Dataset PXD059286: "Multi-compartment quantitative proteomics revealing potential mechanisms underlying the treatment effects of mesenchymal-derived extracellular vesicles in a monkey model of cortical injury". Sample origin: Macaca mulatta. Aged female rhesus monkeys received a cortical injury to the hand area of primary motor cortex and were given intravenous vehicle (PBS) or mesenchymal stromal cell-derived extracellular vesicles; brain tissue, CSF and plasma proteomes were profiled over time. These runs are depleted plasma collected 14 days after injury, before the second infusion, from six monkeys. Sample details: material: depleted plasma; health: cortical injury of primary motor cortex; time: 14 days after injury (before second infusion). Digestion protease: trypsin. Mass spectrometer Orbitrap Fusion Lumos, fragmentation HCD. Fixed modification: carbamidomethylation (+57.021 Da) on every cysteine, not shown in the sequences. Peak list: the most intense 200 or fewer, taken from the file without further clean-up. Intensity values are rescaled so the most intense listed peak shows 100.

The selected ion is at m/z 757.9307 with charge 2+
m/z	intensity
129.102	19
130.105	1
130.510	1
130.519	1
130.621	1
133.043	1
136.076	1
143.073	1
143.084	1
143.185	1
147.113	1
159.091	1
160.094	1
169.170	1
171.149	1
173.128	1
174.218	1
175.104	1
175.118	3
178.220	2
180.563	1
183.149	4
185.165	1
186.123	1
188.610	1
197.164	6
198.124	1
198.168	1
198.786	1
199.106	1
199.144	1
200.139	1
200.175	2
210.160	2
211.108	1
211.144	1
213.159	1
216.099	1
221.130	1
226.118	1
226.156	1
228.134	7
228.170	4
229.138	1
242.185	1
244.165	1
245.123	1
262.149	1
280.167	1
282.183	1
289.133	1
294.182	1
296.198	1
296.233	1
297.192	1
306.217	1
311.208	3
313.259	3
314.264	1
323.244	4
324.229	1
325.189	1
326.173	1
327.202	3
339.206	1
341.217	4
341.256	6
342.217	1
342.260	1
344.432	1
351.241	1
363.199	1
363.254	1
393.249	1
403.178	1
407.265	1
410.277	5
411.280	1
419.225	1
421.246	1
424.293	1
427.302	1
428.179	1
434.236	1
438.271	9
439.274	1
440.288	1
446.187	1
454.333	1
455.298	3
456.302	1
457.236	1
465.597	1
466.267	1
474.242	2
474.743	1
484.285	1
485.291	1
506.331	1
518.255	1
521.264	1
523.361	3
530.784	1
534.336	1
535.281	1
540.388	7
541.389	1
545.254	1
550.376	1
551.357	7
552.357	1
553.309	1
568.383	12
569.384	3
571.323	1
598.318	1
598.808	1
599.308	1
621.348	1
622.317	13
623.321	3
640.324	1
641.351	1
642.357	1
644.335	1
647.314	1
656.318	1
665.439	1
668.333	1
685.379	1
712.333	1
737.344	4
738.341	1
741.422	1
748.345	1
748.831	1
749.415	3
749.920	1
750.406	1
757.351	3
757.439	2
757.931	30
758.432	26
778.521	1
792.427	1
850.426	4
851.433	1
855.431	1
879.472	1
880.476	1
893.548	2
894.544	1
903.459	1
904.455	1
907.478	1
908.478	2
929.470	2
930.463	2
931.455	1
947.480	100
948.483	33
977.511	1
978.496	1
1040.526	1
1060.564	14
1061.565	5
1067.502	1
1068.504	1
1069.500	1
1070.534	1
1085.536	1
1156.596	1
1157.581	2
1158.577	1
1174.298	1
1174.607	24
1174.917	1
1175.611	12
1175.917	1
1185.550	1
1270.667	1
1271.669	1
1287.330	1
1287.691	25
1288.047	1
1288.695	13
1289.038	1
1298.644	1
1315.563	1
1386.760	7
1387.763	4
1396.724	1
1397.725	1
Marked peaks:
m/z 175.118: y1+
m/z 185.165: internal VI-CO
m/z 200.139: internal IN-CO
m/z 200.175: a2+
m/z 210.160: b2-H2O+
m/z 211.144: b2-NH3+
m/z 213.159: internal VI
m/z 228.134: internal IN
m/z 228.170: b2+
m/z 229.138: internal IN isotope
m/z 245.123: y2-NH3+
m/z 262.149: y2+
m/z 313.259: a3+
m/z 314.264: a3+ isotope
m/z 323.244: b3-H2O+
m/z 324.229: b3-NH3+
m/z 325.189: internal NLP
m/z 326.173: internal PLD
m/z 327.202: internal VIN
m/z 341.217: internal INL
m/z 341.256: b3+
m/z 342.217: internal INL isotope
m/z 342.260: b3+ isotope
m/z 363.199: y3+
m/z 427.302: a4+
m/z 434.236: y4+
m/z 438.271: b4-NH3+
m/z 439.274: b4-NH3+ isotope
m/z 440.288: internal VINL
m/z 455.298: b4+
m/z 456.302: b4+ isotope
m/z 474.242: y9++
m/z 474.743: y9++ isotope
m/z 518.255: y5-NH3+
m/z 530.784: y10++
m/z 535.281: y5+
m/z 540.388: a5+
m/z 541.389: a5+ isotope
m/z 550.376: b5-H2O+
m/z 551.357: b5-NH3+
m/z 552.357: b5-NH3+ isotope
m/z 568.383: b5+
m/z 569.384: b5+ isotope
m/z 622.317: y6+
m/z 623.321: y6+ isotope
m/z 665.439: b6+
m/z 737.344: y7+
m/z 749.415: precursor-NH3++
m/z 749.920: precursor-NH3++ isotope
m/z 757.931: precursor++
m/z 758.432: precursor++ isotope
m/z 778.521: b7+
m/z 850.426: y8+
m/z 851.433: y8+ isotope
m/z 893.548: b8+
m/z 894.544: b8+ isotope
m/z 929.470: y9-H2O+
m/z 930.463: y9-NH3+
m/z 947.480: y9+
m/z 948.483: y9+ isotope
m/z 1060.564: y10+
m/z 1061.565: y10+ isotope
m/z 1156.596: y11-H2O+
m/z 1157.581: y11-NH3+
m/z 1158.577: y11-NH3+ isotope
m/z 1174.607: y11+
m/z 1175.611: y11+ isotope
m/z 1270.667: y12-NH3+
m/z 1271.669: y12-NH3+ isotope
m/z 1287.691: y12+
m/z 1288.695: y12+ isotope
m/z 1386.760: y13+
m/z 1387.763: y13+ isotope
Assignment: KVINLPLDSTATSR
Match probability: 99%
Molecular formula: C65H115N19O22
Theoretical neutral mass: 1513.8464 Da
Backbone bonds with an ion: 13 of 13
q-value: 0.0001
Neutral mass: 1513.847 Da